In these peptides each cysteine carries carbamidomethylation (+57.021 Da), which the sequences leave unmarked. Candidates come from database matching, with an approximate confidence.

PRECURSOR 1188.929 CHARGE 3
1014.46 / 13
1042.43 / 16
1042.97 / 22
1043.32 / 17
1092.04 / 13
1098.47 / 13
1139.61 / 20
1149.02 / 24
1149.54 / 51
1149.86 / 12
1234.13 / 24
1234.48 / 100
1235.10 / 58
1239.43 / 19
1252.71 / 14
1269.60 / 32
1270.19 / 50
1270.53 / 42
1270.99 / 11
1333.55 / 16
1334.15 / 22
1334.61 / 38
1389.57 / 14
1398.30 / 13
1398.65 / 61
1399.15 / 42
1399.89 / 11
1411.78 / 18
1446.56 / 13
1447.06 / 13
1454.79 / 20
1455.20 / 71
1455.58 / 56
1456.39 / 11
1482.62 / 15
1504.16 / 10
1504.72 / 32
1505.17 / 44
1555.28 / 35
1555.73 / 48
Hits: {"DNNLTVLEQAGLNVGFLAYNTQMAPFDKPEVR": "90%"}
Elemental formula: C158H246N42O50S | Calculated mass: 3563.7719 Da | Intensity explained: 42% | Backbone bonds with an ion: 12 of 31 | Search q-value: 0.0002
Fragment annotation:
1234.48,y22 2+
1455.20,y26 2+
1398.65,y25 2+
1149.54,y20 2+
1555.28,y28 2+
1269.60,y23 2+
1504.72,y27 2+
1042.97,y18 2+
1334.15,y24 2+
1411.78,b26 2+
1092.04,y19 2+
1014.46,y17 2+
1098.47,b10

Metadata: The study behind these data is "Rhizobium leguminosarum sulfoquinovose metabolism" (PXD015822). The biological source of the sample is Rhizobium cf. leguminosarum. The sample: material: whole cell lysate; treatment: sulfoquinovose. Proteolytic enzyme: trypsin. The spectra come from LTQ Orbitrap Elite, and fragmentation was by CID. MS2 resolution: low (0.5 m/z tolerance).